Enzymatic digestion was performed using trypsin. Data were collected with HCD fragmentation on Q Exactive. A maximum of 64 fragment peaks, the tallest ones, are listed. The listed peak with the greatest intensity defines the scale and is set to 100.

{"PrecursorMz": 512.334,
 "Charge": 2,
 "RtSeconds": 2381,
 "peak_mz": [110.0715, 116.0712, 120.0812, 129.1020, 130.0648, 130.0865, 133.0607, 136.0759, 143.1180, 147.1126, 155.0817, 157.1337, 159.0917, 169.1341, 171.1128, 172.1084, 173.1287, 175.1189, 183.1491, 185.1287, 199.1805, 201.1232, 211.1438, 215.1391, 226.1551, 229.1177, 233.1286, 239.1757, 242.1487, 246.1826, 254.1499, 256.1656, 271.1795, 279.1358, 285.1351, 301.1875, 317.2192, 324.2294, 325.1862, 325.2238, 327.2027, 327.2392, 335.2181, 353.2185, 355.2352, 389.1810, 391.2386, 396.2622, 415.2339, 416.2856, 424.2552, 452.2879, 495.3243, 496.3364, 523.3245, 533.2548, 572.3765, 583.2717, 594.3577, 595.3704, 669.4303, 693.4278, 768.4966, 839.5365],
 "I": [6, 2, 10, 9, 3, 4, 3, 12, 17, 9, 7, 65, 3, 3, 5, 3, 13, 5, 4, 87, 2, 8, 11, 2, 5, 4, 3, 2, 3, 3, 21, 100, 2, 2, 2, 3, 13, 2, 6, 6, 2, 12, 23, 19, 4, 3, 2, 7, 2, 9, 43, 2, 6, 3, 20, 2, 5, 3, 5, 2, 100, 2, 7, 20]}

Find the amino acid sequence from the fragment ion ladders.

The precursor is at m/z 512.334, its charge is 2+, and its neutral mass is 1022.653 Da.

Starting from water plus a proton (19.018), the y series reads from the C-terminus:
y1 147.1126: +128.0948 = K
y2 246.1826: +99.0700 = V
y3 317.2192: +71.0366 = A
y4 416.2856: +99.0664 = V
y 572.3765: +156.0909 = a gap consistent with R, or G + V
y 669.4303: +97.0538 = P
y 768.4966: +99.0663 = V
y 839.5365: +71.0399 = A
Whole peptide (MH+) minus the last y ion: 184.12 = a gap consistent with A + L/I

b series, read from the N-terminus, beginning at a proton (1.007):
b2 185.1287: +184.1214 = a gap consistent with A + L/I
b3 256.1656: +71.0369 = A
b4 355.2352: +99.0696 = V
b5 452.2879: +97.0527 = P

Together the steps give <184.1214>AVP<156.0909>VAVK, with each open stretch written as its mass.

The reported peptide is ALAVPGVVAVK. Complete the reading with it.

- AL: calculated 184.121, observed 184.1214
- GV: calculated 156.090, observed 156.0909
Total: 1022.649 Da calculated, 1022.653 Da from the precursor.

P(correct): 0.99
Peak assignments: 129.1020 is y1-H2O, 130.0865 is y1-NH3, 143.1180 is int(AV-CO), 147.1126 is y1, 155.0817 is int(PG), 157.1337 is a2, 171.1128 is int(AV), 185.1287 is b2, 246.1826 is y2, 254.1499 is int(VPG), 256.1656 is b3, 317.2192 is y3, 325.1862 is int(AVPG), 327.2027 is int(GVVA), 327.2392 is a4, 335.2181 is y7^2, 353.2185 is int(VPGV), 355.2352 is b4, 416.2856 is y4, 424.2552 is int(PGVVA), 452.2879 is b5, 523.3245 is int(PGVVAV), 572.3765 is y6, 669.4303 is y7, 768.4966 is y8, 839.5365 is y9